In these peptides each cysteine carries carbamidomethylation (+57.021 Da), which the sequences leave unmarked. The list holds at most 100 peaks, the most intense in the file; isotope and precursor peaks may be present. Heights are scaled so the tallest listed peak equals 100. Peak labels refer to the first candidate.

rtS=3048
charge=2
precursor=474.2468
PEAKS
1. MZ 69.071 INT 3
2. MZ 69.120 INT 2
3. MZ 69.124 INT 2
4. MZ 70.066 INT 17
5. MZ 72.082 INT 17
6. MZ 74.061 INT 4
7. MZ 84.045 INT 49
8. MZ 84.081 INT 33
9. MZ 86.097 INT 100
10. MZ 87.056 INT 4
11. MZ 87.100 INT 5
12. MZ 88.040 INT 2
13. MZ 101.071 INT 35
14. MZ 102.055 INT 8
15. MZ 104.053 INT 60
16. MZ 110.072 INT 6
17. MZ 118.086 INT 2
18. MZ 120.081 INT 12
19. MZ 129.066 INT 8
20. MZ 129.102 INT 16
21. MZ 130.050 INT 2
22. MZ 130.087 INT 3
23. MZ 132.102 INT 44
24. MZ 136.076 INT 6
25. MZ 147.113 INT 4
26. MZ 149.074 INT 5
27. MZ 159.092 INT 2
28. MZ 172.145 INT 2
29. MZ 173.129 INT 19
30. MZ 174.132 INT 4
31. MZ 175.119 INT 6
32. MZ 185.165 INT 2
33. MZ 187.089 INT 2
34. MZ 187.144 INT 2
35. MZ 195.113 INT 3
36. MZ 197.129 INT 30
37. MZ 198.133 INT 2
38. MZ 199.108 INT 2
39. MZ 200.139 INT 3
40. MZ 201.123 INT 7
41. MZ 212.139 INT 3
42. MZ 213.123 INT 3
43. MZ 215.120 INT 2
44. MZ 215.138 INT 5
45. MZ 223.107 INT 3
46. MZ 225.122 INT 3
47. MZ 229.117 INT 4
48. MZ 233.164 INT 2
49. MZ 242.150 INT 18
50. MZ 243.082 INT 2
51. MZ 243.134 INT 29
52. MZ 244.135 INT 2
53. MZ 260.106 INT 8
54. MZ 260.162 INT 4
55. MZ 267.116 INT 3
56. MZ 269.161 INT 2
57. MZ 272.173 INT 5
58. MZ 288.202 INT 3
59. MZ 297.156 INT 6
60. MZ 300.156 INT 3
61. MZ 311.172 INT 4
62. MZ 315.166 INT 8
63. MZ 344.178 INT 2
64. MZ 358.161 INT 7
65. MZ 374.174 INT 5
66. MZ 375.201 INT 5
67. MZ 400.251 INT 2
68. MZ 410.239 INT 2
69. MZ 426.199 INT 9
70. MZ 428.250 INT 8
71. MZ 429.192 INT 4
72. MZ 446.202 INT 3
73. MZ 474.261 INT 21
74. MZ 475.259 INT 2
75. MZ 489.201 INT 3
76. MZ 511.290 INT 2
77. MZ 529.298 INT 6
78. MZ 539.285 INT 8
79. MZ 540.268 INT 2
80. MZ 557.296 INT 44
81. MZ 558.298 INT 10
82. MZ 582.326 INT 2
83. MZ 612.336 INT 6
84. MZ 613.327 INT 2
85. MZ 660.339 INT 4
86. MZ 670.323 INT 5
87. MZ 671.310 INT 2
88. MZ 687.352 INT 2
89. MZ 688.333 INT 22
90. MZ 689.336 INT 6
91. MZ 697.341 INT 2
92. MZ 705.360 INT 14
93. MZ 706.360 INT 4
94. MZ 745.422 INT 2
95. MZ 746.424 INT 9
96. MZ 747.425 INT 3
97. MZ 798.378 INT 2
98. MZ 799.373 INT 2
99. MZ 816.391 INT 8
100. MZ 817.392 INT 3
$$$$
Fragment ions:
mz,ion
84.045,imm E-H2O
84.081,imm K-NH3
86.097,imm L/I
87.100,imm L/I iso1
101.071,imm Q
102.055,imm E
104.053,imm M
132.102,y(1)
215.138,a(2)
225.122,b(2)-H2O
242.150,y(2)-H2O
243.134,b(2)
244.135,b(2) iso1
260.106,internal MQ
260.162,y(2)
297.156,internal KEG-H2O
315.166,internal KEG
344.178,y(6)-H2O++
374.174,y(3)-NH3
529.298,a(5)
539.285,b(5)-H2O
540.268,b(5)-NH3
557.296,b(5)
558.298,b(5) iso1
660.339,a(6)
670.323,b(6)-H2O
671.310,b(6)-NH3
687.352,y(6)-H2O
688.333,b(6)
689.336,b(6) iso1
705.360,y(6)
706.360,y(6) iso1
798.378,b(7)-H2O
799.373,b(7)-NH3
816.391,b(7)
817.392,b(7) iso1
First choice: IEKEGMQL, likely, 80%; else IEKGEMQL, long shot, 10%
Two adjacent residues could be the other way round.
Observed mass: 946.479 Da

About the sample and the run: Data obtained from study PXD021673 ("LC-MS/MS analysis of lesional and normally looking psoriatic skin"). Material from Homo sapiens was analysed. Experimental condition: material: healthy skin; clinical group: healthy volunteer. Digested with trypsin. Precursors were fragmented using HCD; instrument: Q Exactive.